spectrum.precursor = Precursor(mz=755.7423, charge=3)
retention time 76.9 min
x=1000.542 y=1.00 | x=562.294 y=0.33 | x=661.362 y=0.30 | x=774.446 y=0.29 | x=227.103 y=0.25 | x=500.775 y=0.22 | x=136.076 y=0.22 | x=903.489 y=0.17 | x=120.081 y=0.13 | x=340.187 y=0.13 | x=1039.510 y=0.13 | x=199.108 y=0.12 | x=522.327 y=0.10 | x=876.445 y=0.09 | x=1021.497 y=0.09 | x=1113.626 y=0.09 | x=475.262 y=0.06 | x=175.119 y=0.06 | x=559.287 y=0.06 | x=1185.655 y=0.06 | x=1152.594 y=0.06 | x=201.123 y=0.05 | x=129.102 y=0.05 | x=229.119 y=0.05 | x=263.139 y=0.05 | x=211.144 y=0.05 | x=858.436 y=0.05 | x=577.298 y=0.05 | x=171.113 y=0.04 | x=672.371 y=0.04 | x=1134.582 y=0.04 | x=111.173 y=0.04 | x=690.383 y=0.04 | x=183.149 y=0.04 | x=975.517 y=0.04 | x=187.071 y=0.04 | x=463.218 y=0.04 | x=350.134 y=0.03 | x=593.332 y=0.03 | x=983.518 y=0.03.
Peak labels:
mz,ion
175.119,y1 +R
475.262,y4 +QTA
562.294,y5 +S
661.362,y6 +V
774.446,y7 +L
903.489,y8 +E
1000.542,y9 +P
500.775,y9++
1113.626,y10 +L
171.113,b2 +IG
577.298,b6
690.383,b7 +I
876.445,b9 +GE
1039.510,b10 +Y
1152.594,b11 +I
983.518,y9-NH3
559.287,b6-H2O
672.371,b7-H2O
858.436,b9-H2O
1021.497,b10-H2O
1134.582,b11-H2O
183.149,int LP-CO
187.071,int GE
199.108,int PE-CO
211.144,int LP
227.103,int PE
340.187,int LPE
350.134,int GEY
463.218,int IGEY
120.081,Imm-F
136.076,Imm-Y
Best hit: IGASFTIGEYILPELVSQTAR, 99%
Modifications: none; Theoretical neutral mass: 2264.2052 Da; Explained intensity: 90%; Cleavages seen: 13 of 20; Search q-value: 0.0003; Neutral mass: 2264.205 Da; Order taken from the database: I1-G2, A3-T6, G8-E9, Q18-A20

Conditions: The proteins had been digested by trypsin. Spectra were acquired by HCD fragmentation; the instrument was Orbitrap Exploris 480.